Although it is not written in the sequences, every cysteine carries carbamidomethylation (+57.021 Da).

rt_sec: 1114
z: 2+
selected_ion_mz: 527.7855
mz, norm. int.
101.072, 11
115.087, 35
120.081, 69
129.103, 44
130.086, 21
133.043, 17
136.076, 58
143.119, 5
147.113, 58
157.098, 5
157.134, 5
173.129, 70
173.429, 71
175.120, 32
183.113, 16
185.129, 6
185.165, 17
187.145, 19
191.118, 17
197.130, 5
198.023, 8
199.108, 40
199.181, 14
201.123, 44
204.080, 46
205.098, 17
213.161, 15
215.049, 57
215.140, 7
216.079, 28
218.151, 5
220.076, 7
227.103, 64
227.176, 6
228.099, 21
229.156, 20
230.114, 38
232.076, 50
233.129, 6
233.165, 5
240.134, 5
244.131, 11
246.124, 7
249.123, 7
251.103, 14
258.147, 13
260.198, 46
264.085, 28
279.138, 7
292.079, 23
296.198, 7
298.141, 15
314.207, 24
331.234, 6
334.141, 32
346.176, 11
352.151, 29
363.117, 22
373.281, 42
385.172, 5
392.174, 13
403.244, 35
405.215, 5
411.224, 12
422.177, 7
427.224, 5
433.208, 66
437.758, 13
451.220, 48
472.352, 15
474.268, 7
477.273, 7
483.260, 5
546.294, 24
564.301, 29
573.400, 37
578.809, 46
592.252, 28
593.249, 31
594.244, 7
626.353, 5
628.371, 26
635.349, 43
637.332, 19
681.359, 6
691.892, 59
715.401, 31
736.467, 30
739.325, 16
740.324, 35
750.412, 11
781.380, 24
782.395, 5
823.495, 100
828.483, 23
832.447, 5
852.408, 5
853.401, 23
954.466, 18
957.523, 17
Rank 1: ACSYTVIIK
Reliability: very high, 99%
Formula: C47H79N11O14S
Calculated monoisotopic mass: 1053.5529 Da
Backbone bonds with an ion: 7 of 8
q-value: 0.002
Precursor neutral mass: 1053.556 Da
Peptide ends: one end was not made by the enzyme
Stretches of unproven order: A1-C2
Fragment matches:
823.50 → y7+
136.08 → imm. Y
147.11 → y1+
232.08 → b2+
451.22 → int. SYTV
204.08 → a2+
260.20 → y2+
129.10 → y1-H2O+
373.28 → y3+
573.40 → y5+
403.24 → y7-H2O++
334.14 → int. SYT-H2O
736.47 → y6+
352.15 → int. SYT
314.21 → int. TVI
130.09 → y1-NH3+
133.04 → imm. C(cam)
472.35 → y4+
296.20 → int. TVI-H2O
477.27 → int. YTVI
483.26 → y8-H2O++

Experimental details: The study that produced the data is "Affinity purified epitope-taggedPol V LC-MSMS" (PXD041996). Organism(s): Arabidopsis thaliana. Recorded for this sample: strain: T87 cell line; material: cultured cells; genotype: stably expressing 3xFLAG-10xHis-NRPE1 and GFP; extract: anti-FLAG affinity purified Pol V complex; medium: JPL3 medium. enzyme=trypsin. MS instrument: Q Exactive | fragmentation: HCD.